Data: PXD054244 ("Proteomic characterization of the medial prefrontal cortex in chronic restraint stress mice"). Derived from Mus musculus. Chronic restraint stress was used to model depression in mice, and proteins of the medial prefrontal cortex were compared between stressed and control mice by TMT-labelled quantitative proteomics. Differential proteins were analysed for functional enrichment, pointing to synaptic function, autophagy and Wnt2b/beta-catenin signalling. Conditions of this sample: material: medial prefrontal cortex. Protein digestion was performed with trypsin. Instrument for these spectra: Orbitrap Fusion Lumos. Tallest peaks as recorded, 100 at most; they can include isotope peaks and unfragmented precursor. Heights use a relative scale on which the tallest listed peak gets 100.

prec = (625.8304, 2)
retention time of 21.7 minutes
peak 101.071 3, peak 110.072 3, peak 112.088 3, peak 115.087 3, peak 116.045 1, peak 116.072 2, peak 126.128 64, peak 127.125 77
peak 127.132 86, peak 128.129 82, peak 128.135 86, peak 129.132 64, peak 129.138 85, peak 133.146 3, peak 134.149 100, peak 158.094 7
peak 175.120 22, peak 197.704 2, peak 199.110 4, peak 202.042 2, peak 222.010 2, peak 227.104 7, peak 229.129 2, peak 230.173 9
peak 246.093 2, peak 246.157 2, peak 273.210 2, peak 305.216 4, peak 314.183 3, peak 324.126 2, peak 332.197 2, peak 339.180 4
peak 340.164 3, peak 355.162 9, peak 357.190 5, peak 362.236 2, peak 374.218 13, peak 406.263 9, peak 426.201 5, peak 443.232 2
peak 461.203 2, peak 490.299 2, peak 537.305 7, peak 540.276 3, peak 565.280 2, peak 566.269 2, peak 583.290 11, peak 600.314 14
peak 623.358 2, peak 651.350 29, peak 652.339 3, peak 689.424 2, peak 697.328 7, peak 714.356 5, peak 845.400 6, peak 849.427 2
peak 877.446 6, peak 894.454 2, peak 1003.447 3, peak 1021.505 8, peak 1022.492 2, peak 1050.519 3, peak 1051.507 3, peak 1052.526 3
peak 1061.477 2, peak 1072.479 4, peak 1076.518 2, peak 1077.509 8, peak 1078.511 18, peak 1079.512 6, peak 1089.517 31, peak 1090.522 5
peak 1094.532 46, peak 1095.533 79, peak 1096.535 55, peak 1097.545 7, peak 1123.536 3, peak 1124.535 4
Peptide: (tmtpro)-TMNPEQAR
Reliability: 99%
PTMs: a TMTpro tag on the N-terminus | Elemental formula: C45[13C]7H88N14[15N]2O17S | Explained intensity: 69% | Backbone bonds with an ion: 6 of 7 | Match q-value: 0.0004 | Protein: Metabotropic glutamate receptor 7 (Grm7, Q68ED2) | Residues: 737-744 | Organism: Mus musculus
Peak annotations: 101.071 = Imm-Q; 112.088 = Imm-R-NH3; 126.128 = tag reporter; 127.125 = tag reporter; 127.132 = tag reporter; 128.129 = tag reporter; 128.135 = tag reporter; 129.132 = tag reporter; 129.138 = tag reporter; 133.146 = tag reporter; 134.149 = tag reporter; 158.094 = y1-NH3; 175.120 = y1; 229.129 = y2-NH3; 246.157 = y2; 305.216 = cleaved tag; 355.162 = int PEQ; 357.190 = y3-NH3; 374.218 = y3; 406.263 = b1; 426.201 = int PEQA; 537.305 = b2; 583.290 = y5-NH3; 600.314 = y5; 623.358 = a3; 651.350 = b3; 697.328 = y6-NH3; 714.356 = y6; 845.400 = y7; 877.446 = b5